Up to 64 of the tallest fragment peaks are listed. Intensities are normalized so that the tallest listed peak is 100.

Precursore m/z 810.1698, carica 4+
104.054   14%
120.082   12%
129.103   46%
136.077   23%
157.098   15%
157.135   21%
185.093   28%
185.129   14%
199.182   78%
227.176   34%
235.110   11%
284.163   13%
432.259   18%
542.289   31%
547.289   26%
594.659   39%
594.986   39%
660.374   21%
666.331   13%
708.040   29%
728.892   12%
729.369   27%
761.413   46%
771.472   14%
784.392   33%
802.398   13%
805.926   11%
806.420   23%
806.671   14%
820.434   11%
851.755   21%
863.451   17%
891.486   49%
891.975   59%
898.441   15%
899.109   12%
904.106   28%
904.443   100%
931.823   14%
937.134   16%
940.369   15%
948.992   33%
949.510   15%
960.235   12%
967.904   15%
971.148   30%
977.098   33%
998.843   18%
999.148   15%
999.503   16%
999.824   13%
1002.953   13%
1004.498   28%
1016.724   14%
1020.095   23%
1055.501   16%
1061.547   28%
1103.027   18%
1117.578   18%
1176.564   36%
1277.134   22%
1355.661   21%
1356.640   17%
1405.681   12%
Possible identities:
1) IITTVGTSIFSNYDNERKDMRDHLNGIK [90%]
Chemical formula: C139H225N41O46S; Calculated mass: 3236.6248 Da; Intensity explained: 28%; Protein's organism: Acididesulfobacillus acetoxydans; Neutral mass: 3236.650 Da; Order not fixed by the main ion series: G6-I9, S11-D14, E16-D19, M20-K28
Labelled peaks: a(2) 199.18 | y(1)-H2O 129.10 | y(19)++ 1176.56 | b(2) 227.18 | y(9)++ 542.29 | y(26)+++ 1004.50 | y(23)+++ 904.11 | Y immonium 136.08 | y(13)++ 806.42 | y(23)++ 1355.66 | y(18)++ 1103.03 | y(14)++ 863.45 | y(24)+++ 937.13 | M immonium 104.05 | F immonium 120.08

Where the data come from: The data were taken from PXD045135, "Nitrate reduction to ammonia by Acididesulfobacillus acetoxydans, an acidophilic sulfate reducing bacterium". Taxon: Acididesulfobacillus acetoxydans. Recorded for this sample: strain: DSM 29876; material: cells; medium: anoxic basal medium with glycerol and yeast extract; time: mid-exponential phase; treatment: sulfate as electron acceptor (20 mM sulfate). Digestion of the proteins employed trypsin. Spectra were acquired by HCD fragmentation; the instrument was Orbitrap Exploris 480.